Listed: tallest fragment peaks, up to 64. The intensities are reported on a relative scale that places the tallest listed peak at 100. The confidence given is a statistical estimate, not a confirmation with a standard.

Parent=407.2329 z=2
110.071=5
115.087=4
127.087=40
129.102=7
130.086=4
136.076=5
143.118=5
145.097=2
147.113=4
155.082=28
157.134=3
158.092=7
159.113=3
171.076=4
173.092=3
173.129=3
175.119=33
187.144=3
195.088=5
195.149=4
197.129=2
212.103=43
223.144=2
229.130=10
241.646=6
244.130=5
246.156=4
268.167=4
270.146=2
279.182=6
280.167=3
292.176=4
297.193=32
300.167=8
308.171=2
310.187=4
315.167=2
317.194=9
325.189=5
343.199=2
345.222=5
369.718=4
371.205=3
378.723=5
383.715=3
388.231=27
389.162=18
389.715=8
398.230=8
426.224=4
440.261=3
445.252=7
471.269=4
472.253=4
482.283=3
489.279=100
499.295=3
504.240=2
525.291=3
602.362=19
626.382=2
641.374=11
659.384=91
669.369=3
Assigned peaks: a2 = 127.087 | TA-CO internal = 145.097 | b2 = 155.082 | y1-NH3 = 158.092 | TA internal = 173.092 | y1 = 175.119 | b3 = 212.103 | y2-NH3 = 229.130 | TAA internal = 244.130 | y2 = 246.156 | PGL internal = 268.167 | a4 = 297.193 | y3-NH3 = 300.167 | TAAA internal = 315.167 | y3 = 317.194 | b4 = 325.189 | GLTA internal = 343.199 | y8-H2O^2+ = 369.718 | y4-NH3 = 371.205 | y8^2+ = 378.723 | y4 = 388.231 | prec-H2O^2+ = 398.230 | y5-H2O = 471.269 | y5-NH3 = 472.253 | y5 = 489.279 | y6 = 602.362 | y7-H2O = 641.374 | y7 = 659.384
Rank 1: GPGLTAAAR
Estimated confidence: 0.99
Mods: none; Elemental formula: C34H60N12O11; Theoretical neutral mass: 812.4505 Da; Error: +1.0 ppm; Share of listed intensity explained: 77%; Backbone bonds with an ion: 8 of 8; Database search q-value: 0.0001; Protein match: Putative acetolactate synthase large subunit IlvX (ilvX, O53554); Species: Mycobacterium tuberculosis; Precursor neutral mass: 812.451 Da; Order not fixed by the main ion series: none

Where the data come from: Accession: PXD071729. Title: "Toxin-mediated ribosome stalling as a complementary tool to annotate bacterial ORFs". Taxonomy: Mycobacterium tuberculosis H37Rv. Digestion was done with trypsin. Source instrument: Orbitrap Eclipse.